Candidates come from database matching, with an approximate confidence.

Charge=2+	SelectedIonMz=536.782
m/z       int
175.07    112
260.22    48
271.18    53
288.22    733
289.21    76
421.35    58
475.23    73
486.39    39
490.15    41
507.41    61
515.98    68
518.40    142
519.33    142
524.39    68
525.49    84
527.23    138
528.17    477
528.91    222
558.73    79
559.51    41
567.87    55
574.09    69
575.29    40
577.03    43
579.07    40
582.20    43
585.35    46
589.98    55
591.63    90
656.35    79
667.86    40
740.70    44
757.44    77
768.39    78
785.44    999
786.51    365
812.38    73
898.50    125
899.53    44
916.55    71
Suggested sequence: RGNWAAEIR
Probability correct: 99%
Close rivals: none in contention
Modifications: none
Calculated mass: 1071.5574 Da
Share of listed intensity explained: 60%
Organism: Chlamydomonas reinhardtii
Observed mass: 1071.549 Da
Ion assignments:
175.07: y1
288.22: y2
528.17: prec-H2O(2+)
585.35: b5
656.35: b6
757.44: a7
768.39: b7-NH3
785.44: b7
786.51: b7 iso1
898.50: b8
916.55: y8

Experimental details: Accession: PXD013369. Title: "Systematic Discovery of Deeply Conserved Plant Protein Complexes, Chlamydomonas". Taxon: Chlamydomonas reinhardtii. Sample conditions: run type: fraction series; strain: UTEX 2337 (cell wall-less); material: whole cells; extract: nuclear extract (CelLytic PN kit); method: size exclusion fractionation (BioSep-SEC-s4000), Orbitrap Fusion; fraction: 34. Digestion was done with trypsin. Fragments were measured at unit resolution, so match them within 0.5 m/z.